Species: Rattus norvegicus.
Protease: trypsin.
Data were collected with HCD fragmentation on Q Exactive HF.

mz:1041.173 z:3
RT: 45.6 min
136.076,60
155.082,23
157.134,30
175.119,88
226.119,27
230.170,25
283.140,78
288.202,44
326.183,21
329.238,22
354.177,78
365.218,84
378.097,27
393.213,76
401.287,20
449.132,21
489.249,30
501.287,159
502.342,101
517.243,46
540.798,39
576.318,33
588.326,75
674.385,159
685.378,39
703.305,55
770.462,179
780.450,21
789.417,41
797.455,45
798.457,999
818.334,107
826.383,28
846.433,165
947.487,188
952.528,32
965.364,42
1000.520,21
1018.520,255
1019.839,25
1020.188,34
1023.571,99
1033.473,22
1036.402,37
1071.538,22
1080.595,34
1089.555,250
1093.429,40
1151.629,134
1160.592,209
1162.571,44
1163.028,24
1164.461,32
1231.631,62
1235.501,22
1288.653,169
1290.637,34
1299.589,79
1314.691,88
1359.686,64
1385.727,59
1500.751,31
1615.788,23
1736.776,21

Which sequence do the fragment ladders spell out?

At charge 3+, a precursor m/z of 1041.173 gives a neutral mass of 3120.497 Da.

y-ion ladder, read starting at the C-terminus, from H2O plus a proton (19.018):
y1 175.119: +156.101 = R
y2 288.202: +113.083 = L/I
y3 401.287: +113.085 = L/I
y4 502.342: +101.055 = T
y6 674.385: +172.043 = a mass that would fit D + G
y7 789.417: +115.032 = D
y8 846.433: +57.016 = G
y9 947.487: +101.054 = T
y10 1018.520: +71.033 = A
y11 1089.555: +71.035 = A
y12 1160.592: +71.037 = A
y13 1231.631: +71.039 = A
y14 1288.653: +57.022 = G
y15 1359.686: +71.033 = A
y 1736.776: +377.090 = residues not identified by this step
How far from the last y ion to MH+? 1384.73 = residues not identified by this step

b-ion ladder, read starting at the N-terminus, from a single proton (1.007):
b1 329.238: +328.231 = V with the terminal +229.16
b3 501.287: +172.049 = a mass that would fit D + G
b4 588.326: +87.039 = S
b5 685.378: +97.052 = P
b6 798.457: +113.079 = L/I
b8 952.528: +154.071 = a mass that would fit G + P
b9 1023.571: +71.043 = A
b10 1080.595: +57.024 = G
b11 1151.629: +71.034 = A
b12 1314.691: +163.062 = Y
b13 1385.727: +71.036 = A
b14 1500.751: +115.024 = D
b15 1615.788: +115.037 = D

Given the precursor mass, the b ion at 1615.788 and the y ion at 1359.686 break bonds that are 147.04 apart: M(+15.99)

These steps get as far as [+229.1629]-V<172.049>SPL<154.071>AGAYADDM[+15.9949]AGAAAATGD<172.043>TLLR, leaving the gaps open. L stands for leucine or isoleucine, which have the same mass.

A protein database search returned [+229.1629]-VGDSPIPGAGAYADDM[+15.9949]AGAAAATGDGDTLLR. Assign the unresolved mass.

- GD: calculated 172.048, observed 172.049
- PG: calculated 154.074, observed 154.071
- GD: calculated 172.048, observed 172.043
The peptide's calculated mass is 3120.487 Da.

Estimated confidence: 0.99
Peak labels: y_1 (175.12), y_2 (288.20), y_3 (401.29), y_4 (502.34), y_6 (674.39), y_7 (789.42), y_8 (846.43), y_9 (947.49), y_10 (1018.52), y_11 (1089.56), y_12 (1160.59), y_13 (1231.63), y_14 (1288.65), y_15 (1359.69), y_18 (1736.78), b_1 (329.24), b_3 (501.29), b_4 (588.33), b_5 (685.38), b_6 (798.46), b_8 (952.53), b_9 (1023.57), b_10 (1080.60), b_11 (1151.63), b_12 (1314.69), b_13 (1385.73), b_14 (1500.75), b_15 (1615.79), y_10-18 (1000.52), y_11-18 (1071.54), b_6-18 (780.45), a_6 (770.46), precursor-64^3 (1019.84), int. PG (155.08), int. PGA (226.12), int. PGAG (283.14), int. PGAGA (354.18), int. PIPG (365.22), int. DDM[+15.9949] (378.10), int. ADDM[+15.9949] (449.13), int. PGAGAY (517.24), Y immonium (136.08), intact tag (230.17)